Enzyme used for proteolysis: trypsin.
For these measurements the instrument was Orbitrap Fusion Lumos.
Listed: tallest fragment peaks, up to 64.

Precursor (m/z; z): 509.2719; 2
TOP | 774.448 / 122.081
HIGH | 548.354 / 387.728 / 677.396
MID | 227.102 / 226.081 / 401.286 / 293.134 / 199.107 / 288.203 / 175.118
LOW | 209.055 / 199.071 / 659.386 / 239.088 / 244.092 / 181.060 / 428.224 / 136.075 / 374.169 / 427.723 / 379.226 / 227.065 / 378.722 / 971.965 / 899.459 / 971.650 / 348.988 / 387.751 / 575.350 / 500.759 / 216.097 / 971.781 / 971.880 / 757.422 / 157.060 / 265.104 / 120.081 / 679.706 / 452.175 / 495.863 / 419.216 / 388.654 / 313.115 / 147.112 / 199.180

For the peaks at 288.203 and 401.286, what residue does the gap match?
A residue mass of 113.084, that of leucine or isoleucine (L/I), matches the observed gap of 113.083.

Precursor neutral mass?
1016.529 Da. Working: subtract the proton mass 1.00728 from the m/z, then multiply by 2.

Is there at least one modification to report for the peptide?
No reportable modification.

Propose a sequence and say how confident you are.
ENPEFLLR
P(correct): 99%

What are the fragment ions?
immonium F 120.081
y1 175.118
int(PE-CO) 199.107
a2 216.097
b2-H2O 226.081
b2-NH3 227.065
int(PE) 227.102
b2 244.092
y2 288.203
int(PEF) 374.169
y6-H2O^2+ 378.722
y6^2+ 387.728
y3 401.286
b4-H2O 452.175
precursor-NH3^2+ 500.759
y4 548.354
y5-H2O 659.386
y5 677.396
y6-NH3 757.422
y6 774.448

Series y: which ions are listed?
y1, y2, y3, y4, y5 and y6.

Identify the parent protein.
26S proteasome non-ATPase regulatory subunit 2 (SS50377_22796, A0A9P8LJM2), residues 723 to 730; it is shared, with other genes numbering 2.